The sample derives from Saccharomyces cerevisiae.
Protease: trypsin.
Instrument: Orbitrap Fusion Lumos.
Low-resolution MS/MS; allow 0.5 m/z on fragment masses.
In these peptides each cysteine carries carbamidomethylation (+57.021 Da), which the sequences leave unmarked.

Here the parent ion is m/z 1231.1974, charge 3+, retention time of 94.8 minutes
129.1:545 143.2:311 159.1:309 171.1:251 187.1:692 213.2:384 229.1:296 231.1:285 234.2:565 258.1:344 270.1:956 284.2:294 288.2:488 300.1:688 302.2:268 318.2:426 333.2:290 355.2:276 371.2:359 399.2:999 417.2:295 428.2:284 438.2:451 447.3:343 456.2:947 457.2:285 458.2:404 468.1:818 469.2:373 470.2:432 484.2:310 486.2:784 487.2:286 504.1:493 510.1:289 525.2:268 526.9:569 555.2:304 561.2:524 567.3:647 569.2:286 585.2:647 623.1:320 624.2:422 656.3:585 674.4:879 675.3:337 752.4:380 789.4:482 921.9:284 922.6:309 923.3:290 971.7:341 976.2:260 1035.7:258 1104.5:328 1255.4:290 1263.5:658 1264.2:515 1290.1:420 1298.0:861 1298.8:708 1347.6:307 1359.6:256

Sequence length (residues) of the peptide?
A total of 33 residues.

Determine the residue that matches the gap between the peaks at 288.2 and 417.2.
The distance between the peaks is 129.0, which fits the residue mass of glutamate (E), 129.0.

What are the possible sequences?
DATESVAVEPS[Phospho]NEDVKPEEKGS[Phospho]EAEDDINNVSK (98%)

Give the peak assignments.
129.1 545 y1-H2O
143.2 311 none
159.1 309 a2
171.1 251 none
187.1 692 b2
213.2 384 none
229.1 296 none
231.1 285 none
234.2 565 y2
258.1 344 none
270.1 956 none
284.2 294 none
288.2 488 b3
300.1 688 none
302.2 268 b6++
318.2 426 none
333.2 290 y3
355.2 276 none
371.2 359 none
399.2 999 b4-H2O
417.2 295 b4
428.2 284 none
438.2 451 none
447.3 343 y4
456.2 947 none
457.2 285 none
458.2 404 none
468.1 818 none
469.2 373 none
470.2 432 none
484.2 310 none
486.2 784 b5-H2O
487.2 286 b5-H2O M+1
504.1 493 none
510.1 289 none
525.2 268 none
526.9 569 none
555.2 304 none
561.2 524 y5
567.3 647 none
569.2 286 none
585.2 647 none
623.1 320 none
624.2 422 none
656.3 585 none
674.4 879 y6
675.3 337 y6 M+1
752.4 380 none
789.4 482 y7
921.9 284 none
922.6 309 y16++
923.3 290 none
971.7 341 none
976.2 260 none
1035.7 258 y19-H3PO4++
1104.5 328 y10
1255.4 290 none
1263.5 658 y22++ or b12-NH3
1264.2 515 none
1290.1 420 none
1298.0 861 none
1298.8 708 none
1347.6 307 none
1359.6 256 y13-H3PO4

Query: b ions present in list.
b2, b3, b4 and b6.

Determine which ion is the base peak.
The ion observed at m/z 399.2 is b4-H2O. It represents the first 4 residues (DATE), charge 1+ after loss of water.

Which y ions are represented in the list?
y2, y3, y4, y5, y6, y7, y10 and y16.